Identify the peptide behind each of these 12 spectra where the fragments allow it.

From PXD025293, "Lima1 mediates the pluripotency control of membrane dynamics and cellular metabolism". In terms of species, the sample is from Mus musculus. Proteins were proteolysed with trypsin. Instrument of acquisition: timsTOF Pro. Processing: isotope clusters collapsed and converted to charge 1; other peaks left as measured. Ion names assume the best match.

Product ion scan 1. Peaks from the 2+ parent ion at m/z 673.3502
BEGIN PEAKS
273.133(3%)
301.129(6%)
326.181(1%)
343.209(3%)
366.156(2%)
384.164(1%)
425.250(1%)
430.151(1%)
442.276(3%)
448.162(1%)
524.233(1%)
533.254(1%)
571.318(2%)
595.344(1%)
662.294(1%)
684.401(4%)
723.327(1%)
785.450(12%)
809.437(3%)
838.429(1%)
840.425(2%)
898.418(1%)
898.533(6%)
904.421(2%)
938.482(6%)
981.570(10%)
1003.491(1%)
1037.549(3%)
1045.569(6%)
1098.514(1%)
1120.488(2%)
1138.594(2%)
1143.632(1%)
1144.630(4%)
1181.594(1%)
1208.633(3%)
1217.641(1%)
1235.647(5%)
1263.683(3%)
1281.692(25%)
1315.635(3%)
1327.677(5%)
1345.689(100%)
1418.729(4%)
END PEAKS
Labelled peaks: 343.209 y3+, 442.276 y4+, 571.318 y5+, 684.401 y6+, 785.450 y7+, 898.533 y8+, 1045.569 y9+, 1208.633 y10+, 301.129 b2+, 448.162 b3+, 662.294 b5+, 904.421 b7+, 1003.491 b8+, 326.181 y3-NH3+, 425.250 y4-NH3+, 981.570 y9-CH4SO+, 1144.630 y10-CH4SO+, 384.164 b3-CH4SO+, 430.151 b3-H2O+, 840.425 b7-CH4SO+, 273.133 a2+, 1345.689 parent+
Proposed peptide: HYM(+15.99)ITLEVPAR
P(correct): 0.99

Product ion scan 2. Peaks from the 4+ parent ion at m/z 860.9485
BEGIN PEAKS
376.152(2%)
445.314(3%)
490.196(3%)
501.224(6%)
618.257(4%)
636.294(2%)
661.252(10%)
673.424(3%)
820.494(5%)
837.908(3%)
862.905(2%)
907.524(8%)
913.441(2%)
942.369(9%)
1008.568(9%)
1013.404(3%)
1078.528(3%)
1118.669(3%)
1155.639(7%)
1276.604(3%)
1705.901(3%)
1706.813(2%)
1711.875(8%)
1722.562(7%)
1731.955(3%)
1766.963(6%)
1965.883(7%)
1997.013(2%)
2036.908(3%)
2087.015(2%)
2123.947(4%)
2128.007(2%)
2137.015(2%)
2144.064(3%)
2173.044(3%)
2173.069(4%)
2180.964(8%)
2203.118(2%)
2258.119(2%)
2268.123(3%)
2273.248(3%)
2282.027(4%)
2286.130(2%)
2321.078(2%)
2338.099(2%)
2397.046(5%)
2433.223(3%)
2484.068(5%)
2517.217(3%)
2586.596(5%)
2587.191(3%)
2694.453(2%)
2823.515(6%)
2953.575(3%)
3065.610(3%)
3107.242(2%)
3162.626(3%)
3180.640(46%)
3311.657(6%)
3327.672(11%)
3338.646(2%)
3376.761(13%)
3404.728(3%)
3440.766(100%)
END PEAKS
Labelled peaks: 445.314 y4+, 673.424 y6+, 820.494 y7+, 907.524 y8+, 1008.568 y9+, 1155.639 y10+, 1766.963 y16+, 2273.248 y21+, 2823.515 y25+, 3065.610 y27+, 3180.640 y28+, 3327.672 y29+, 376.152 b3+, 490.196 b4+, 618.257 b5+, 837.908 b14++, 2173.044 b19+, 2286.130 b20+, 2433.223 b21+, 3162.626 y28-H2O+, 2268.123 b20-H2O+, 2517.217 b22-NH3+, 3440.766 parent+
Proposed peptide: LM(+15.99)DNQQFQFGHALKPQVSSIFTSFLDGLKK
P(correct): 0.90

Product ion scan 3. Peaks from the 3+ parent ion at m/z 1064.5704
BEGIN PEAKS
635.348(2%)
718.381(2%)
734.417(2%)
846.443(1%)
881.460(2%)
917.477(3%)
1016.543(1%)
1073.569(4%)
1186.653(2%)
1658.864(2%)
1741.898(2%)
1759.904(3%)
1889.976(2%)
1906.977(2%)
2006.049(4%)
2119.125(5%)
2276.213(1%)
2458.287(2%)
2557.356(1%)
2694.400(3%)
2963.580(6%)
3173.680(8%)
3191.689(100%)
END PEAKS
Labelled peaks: 718.381 y7+, 846.443 y8+, 917.477 y9+, 1016.543 y10+, 1073.569 y11+, 1186.653 y12+, 2458.287 y24+, 2557.356 y25+, 2694.400 y26+, 2963.580 y29+, 635.348 b6+, 734.417 b7+, 1658.864 b16+, 1759.904 b17+, 1906.977 b18+, 2006.049 b19+, 2119.125 b20+, 1741.898 b17-H2O+, 3191.689 parent+
Proposed peptide: IDLGVHVDGFIANVAHTFVIGVAQGTQVTGR
P(correct): 0.90

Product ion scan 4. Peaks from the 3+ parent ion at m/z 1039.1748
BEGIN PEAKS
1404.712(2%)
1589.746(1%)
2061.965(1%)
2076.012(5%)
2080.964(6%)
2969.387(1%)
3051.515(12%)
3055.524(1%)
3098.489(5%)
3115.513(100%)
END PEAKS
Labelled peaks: 1589.746 b13+, 2969.387 b26+, 3115.513 parent+
Proposed peptide: TM(+15.99)QNVQNHQHEIIAM(+15.99)AALVHHSFALDK
P(correct): 0.30
Competing matches: LRELLASEENEYFSEMQLKGETIEEK, 0.20; QTRASWEYLVHHVM(+15.99)AMGAFFSGIFWK, 0.05; other, 0.45
Another sequence also explains some of the peaks.

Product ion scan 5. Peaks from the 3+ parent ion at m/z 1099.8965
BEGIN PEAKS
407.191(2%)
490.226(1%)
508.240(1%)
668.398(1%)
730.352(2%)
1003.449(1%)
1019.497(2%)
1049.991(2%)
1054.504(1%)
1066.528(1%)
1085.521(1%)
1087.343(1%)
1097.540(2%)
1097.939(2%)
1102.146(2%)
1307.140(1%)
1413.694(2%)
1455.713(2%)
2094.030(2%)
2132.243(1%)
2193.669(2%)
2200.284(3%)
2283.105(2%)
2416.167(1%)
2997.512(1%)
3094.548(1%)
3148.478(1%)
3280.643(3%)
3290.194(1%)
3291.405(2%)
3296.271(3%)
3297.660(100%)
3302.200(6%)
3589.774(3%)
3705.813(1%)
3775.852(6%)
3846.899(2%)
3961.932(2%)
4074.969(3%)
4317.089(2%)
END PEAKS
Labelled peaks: 1049.991 y17++, 1085.521 y18++, 2283.105 y19+, 1413.694 y24++, 668.398 b7-H2O+, 3297.660 parent+
Proposed peptide: TTVAVTLETVLAGHENWVNAVHWQPSFYK
P(correct): 0.60
Competing matches: other, 0.40

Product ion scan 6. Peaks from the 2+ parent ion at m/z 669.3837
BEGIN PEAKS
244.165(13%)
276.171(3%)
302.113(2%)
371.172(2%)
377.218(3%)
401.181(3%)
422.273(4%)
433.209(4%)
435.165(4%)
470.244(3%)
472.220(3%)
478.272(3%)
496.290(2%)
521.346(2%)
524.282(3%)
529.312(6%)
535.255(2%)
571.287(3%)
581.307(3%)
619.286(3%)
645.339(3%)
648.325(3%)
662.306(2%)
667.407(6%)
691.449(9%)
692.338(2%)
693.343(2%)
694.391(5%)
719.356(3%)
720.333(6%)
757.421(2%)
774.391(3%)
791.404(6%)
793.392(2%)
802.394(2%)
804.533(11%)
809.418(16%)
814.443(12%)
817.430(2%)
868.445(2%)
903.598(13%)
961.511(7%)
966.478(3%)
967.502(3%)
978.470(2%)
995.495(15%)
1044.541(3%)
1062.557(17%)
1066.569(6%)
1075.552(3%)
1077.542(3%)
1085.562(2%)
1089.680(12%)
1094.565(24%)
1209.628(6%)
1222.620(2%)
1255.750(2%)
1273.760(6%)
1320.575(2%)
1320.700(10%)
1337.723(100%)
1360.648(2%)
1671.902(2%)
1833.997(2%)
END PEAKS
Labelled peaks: 422.273 y3+, 521.346 y4+, 691.449 y6+, 804.533 y7+, 903.598 y8+, 1089.680 y9+, 435.165 b3+, 817.430 b7+, 371.172 b3-CH4SO+
Proposed peptide: TM(+15.99)WVIGLVFKK
P(correct): 0.90

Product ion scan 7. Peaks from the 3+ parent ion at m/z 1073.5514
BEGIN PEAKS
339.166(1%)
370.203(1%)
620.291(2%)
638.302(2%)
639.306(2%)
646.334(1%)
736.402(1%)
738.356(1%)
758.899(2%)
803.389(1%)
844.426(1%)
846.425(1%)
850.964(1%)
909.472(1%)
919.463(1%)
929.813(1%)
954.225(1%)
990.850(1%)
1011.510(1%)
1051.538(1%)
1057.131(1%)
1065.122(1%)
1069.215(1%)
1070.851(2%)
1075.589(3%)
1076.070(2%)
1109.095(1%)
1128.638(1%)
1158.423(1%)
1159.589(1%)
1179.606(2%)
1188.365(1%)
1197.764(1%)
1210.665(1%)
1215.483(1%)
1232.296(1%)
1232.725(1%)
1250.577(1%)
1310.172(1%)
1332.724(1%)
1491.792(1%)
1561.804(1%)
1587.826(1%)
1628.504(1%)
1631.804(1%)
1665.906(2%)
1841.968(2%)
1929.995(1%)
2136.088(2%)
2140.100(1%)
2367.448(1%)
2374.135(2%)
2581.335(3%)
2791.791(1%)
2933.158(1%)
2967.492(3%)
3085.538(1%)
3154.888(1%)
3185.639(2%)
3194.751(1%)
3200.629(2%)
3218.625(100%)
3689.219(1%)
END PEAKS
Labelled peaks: 1631.804 y14+, 2581.335 y24+, 638.302 b5+, 758.899 b14++, 1587.826 b15+, 850.964 b16++, 1929.995 b19+, 1109.095 b21++, 370.203 b3-H2O+, 620.291 b5-H2O+, 1841.968 b18-NH3+, 3218.625 parent+
Proposed peptide: HLHSYPGAALDQLLALSAAWTNHVFLGC(+57.02)R
P(correct): 0.60
Competing matches: other, 0.40

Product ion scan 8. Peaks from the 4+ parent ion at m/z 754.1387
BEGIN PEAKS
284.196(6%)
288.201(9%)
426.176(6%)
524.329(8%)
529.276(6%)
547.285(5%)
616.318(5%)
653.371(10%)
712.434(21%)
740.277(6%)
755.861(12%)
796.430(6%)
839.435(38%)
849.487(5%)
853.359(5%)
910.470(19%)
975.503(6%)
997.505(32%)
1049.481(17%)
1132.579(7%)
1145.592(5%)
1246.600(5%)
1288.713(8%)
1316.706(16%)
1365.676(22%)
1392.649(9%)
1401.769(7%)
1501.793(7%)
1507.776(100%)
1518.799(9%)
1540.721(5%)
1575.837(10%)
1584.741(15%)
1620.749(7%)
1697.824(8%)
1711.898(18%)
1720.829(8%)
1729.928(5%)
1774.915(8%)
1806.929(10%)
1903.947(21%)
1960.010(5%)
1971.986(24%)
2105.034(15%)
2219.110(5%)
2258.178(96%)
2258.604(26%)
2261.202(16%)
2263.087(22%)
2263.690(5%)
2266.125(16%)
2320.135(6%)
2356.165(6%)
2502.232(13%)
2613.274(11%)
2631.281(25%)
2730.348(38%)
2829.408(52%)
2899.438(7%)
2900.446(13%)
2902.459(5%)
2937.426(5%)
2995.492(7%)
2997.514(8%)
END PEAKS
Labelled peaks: 524.329 y4+, 653.371 y5+, 839.435 y7+, 910.470 y8+, 997.505 y9+, 1584.741 y14+, 1697.824 y15+, 2105.034 y19+, 2502.232 y22+, 2631.281 y23+, 2730.348 y24+, 1365.676 y24++, 2829.408 y25+, 2900.446 y26+, 284.196 b3+, 796.430 b7+, 1316.706 b12+, 1774.915 b16+, 1903.947 b17+, 547.285 y10-NH3++, 2613.274 y23-H2O+, 1288.713 a12+
Proposed peptide: LAVVEFHLGVNHIDTEELSAGEEHLVR
P(correct): 0.99

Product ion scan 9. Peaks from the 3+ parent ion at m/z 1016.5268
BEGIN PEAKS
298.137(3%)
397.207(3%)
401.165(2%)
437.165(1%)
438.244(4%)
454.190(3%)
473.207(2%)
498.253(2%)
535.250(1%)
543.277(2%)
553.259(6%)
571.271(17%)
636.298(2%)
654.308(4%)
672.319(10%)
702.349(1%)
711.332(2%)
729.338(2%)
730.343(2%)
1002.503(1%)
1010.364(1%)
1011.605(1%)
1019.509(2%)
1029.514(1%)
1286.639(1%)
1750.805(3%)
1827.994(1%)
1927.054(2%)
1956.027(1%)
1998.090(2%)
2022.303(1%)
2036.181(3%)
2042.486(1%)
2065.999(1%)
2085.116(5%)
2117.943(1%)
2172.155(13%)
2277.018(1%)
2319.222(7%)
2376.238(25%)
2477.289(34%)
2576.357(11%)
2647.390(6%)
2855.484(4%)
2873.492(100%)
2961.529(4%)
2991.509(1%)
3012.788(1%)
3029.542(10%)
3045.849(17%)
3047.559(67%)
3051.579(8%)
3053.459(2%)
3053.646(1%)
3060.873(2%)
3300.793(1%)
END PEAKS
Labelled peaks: 438.244 y4+, 1827.994 y18+, 1927.054 y19+, 1998.090 y20+, 2085.116 y21+, 2172.155 y22+, 2319.222 y23+, 2376.238 y24+, 2477.289 y25+, 2576.357 y26+, 2647.390 y27+, 2873.492 y29+, 401.165 b4+, 571.271 b6+, 672.319 b7+, 729.338 b8+, 2855.484 y29-H2O+, 454.190 b5-H2O+, 553.259 b6-H2O+, 654.308 b7-H2O+, 711.332 b8-H2O+, 543.277 a6+, 3047.559 parent+, 298.137 PEA internal, 397.207 PEAV internal, 498.253 PEAVT internal
Proposed peptide: SSPEAVTGFSSAVAALLGSVTHC(+57.02)PLGIPHGK
P(correct): 0.90

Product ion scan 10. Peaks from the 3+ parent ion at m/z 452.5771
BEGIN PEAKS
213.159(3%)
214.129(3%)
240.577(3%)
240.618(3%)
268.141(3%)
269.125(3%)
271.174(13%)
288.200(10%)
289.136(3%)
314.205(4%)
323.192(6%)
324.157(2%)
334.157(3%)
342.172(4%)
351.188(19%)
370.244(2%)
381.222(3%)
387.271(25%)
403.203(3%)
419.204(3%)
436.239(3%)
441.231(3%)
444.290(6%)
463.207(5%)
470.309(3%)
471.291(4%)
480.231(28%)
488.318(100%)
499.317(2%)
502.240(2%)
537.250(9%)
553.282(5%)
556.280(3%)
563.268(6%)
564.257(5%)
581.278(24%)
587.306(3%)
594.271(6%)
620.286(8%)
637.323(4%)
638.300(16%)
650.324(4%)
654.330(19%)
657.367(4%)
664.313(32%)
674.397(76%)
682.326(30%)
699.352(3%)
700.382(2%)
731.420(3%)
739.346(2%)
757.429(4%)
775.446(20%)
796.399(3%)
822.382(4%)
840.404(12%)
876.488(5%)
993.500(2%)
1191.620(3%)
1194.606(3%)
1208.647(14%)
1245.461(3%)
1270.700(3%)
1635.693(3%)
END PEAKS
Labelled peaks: 288.200 y2+, 387.271 y3+, 488.318 y4+, 674.397 y5+, 775.446 y6+, 876.488 y7+, 214.129 b2+, 351.188 b3+, 480.231 b4+, 240.618 b4++, 581.278 b5+, 682.326 b6+, 271.174 y2-NH3+, 370.244 y3-NH3+, 470.309 y4-H2O+, 471.291 y4-NH3+, 657.367 y5-NH3+, 757.429 y6-H2O+, 334.157 b3-NH3+, 463.207 b4-NH3+, 563.268 b5-H2O+, 564.257 b5-NH3+, 664.313 b6-H2O+, 323.192 a3+, 553.282 a5+, 654.330 a6+, 213.159 VL internal, 314.205 TVL internal
Proposed peptide: GRHETTWTVLR
P(correct): 0.99

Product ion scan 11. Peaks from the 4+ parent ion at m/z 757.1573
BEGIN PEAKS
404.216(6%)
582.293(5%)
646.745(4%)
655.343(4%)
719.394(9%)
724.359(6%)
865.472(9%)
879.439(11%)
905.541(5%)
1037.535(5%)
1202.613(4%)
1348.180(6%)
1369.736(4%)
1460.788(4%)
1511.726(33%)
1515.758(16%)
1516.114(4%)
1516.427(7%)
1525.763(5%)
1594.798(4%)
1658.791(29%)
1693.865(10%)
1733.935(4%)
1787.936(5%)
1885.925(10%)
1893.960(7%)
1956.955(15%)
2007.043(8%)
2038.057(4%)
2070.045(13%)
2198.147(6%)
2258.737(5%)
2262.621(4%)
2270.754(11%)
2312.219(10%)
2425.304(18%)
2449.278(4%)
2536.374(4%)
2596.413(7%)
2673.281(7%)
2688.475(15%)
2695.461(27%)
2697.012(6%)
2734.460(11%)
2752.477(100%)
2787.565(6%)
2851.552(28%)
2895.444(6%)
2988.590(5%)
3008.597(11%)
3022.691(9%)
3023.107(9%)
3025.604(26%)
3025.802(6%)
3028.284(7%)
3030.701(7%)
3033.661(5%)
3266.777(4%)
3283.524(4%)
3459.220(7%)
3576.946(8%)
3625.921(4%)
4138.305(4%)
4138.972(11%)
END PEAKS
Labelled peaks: 719.394 y6+, 655.343 y11++, 1511.726 y13+, 1658.791 y14+, 879.439 y15++, 1885.925 y16+, 1956.955 y17+, 2070.045 y18+, 2198.147 y19+, 865.472 y23+++, 2695.461 y24+, 2752.477 y25+, 1594.798 y14-CH4SO+, 1693.865 y15-CH4SO+, 2688.475 y25-CH4SO+, 2734.460 y25-H2O+, 2787.565 y26-CH4SO+, 1460.788 y27-H2O++, 3025.604 parent+
Proposed peptide: SSVGTGLLLKLAQVFSDM(+15.99)ISKDGFRPSR
P(correct): 0.90

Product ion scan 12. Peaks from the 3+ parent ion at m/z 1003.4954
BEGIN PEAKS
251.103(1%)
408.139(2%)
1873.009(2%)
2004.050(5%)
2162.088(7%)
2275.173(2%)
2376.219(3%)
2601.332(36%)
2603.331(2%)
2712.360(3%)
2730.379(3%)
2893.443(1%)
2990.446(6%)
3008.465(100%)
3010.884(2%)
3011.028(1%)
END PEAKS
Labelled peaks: 1873.009 y15+, 2162.088 y17+, 2275.173 y18+, 2376.219 y19+, 2601.332 y21+, 2730.379 y22+, 2893.443 y23+, 408.139 b3+, 2712.360 y22-H2O+, 251.103 a2+, 3008.465 parent+
Proposed peptide: DYEPQTIC(+57.02)EHLQYLFALLQNSNRR
P(correct): 0.90